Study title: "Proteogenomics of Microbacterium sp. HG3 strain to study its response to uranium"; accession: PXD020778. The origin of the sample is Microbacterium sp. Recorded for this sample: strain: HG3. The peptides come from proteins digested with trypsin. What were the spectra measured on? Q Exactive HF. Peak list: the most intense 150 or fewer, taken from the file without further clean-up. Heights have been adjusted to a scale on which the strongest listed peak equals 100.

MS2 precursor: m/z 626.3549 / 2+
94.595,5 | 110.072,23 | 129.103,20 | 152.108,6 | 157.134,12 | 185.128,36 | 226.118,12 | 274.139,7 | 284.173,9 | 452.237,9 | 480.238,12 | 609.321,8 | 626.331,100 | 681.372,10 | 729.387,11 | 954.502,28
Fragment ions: y3 +PAS at 274.139; y8 at 729.387; y10 +PQ at 954.502; b2 +AL at 185.128; a2 at 157.134; int PQ at 226.118
Proposed sequence: ALIPQAQAGKPAS (0.90)
Elemental formula: C55H94N16O17 | Intensity explained: 35% | Neutral mass: 1250.695 Da | Residues the ladder does not order: A1-L2, P4-Q5, A6-K10, P11-S13